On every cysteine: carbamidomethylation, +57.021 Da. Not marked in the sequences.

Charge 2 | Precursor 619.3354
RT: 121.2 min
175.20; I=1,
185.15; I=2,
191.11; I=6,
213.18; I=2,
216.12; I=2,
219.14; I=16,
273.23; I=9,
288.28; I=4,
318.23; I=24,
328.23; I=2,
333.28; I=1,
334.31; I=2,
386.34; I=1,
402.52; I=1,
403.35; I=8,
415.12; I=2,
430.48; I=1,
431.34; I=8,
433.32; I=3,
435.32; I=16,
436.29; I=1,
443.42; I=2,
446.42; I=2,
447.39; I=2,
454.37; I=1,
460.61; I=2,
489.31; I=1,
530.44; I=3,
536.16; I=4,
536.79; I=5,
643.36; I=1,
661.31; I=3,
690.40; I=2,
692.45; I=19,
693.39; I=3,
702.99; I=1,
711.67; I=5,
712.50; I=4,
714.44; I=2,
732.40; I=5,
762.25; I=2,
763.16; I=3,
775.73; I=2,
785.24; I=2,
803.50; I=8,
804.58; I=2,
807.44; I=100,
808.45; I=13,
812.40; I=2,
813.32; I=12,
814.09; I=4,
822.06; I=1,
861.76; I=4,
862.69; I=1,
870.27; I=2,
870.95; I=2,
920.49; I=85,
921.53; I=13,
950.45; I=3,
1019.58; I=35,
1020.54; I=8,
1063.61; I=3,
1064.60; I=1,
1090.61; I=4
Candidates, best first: {"FAVIDDAAFLR": "99%"}
Modified residues: none | Theoretical neutral mass: 1236.6503 Da | Mass error: +4.8 ppm | Cleavages seen: 10 of 10 | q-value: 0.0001
Identified fragments: a2 = 191.11, b2 = 219.14, y2 = 288.28, b3 = 318.23, a4 = 403.35, b4 = 431.34, y3 = 435.32, y3 isotope = 436.29, y10-H2O^2+ = 536.79, b6 = 661.31, y6 = 692.45, y6 isotope = 693.39, b7 = 732.40, b8 = 803.50, b8 isotope = 804.58, y7 = 807.44, y7 isotope = 808.45, y8 = 920.49, y8 isotope = 921.53, b9 = 950.45, y9 = 1019.58, y9 isotope = 1020.54, b10 = 1063.61, b10 isotope = 1064.60, y10 = 1090.61

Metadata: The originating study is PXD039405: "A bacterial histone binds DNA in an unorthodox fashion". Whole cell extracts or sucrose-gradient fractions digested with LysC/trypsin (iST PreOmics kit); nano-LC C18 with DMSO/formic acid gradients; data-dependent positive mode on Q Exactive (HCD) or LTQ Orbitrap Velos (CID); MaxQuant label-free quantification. Sample details: organism: Bdellovibrio bacteriovorus; material: cells; extract: sucrose gradient top fraction (soluble cytosolic proteins); method: LTQ Orbitrap Velos, CID, 120 min stepped gradient. Peptides were produced with trypsin as the protease. Ion dissociation was performed by CID. Fragments were measured at unit resolution, so match them within 0.5 m/z.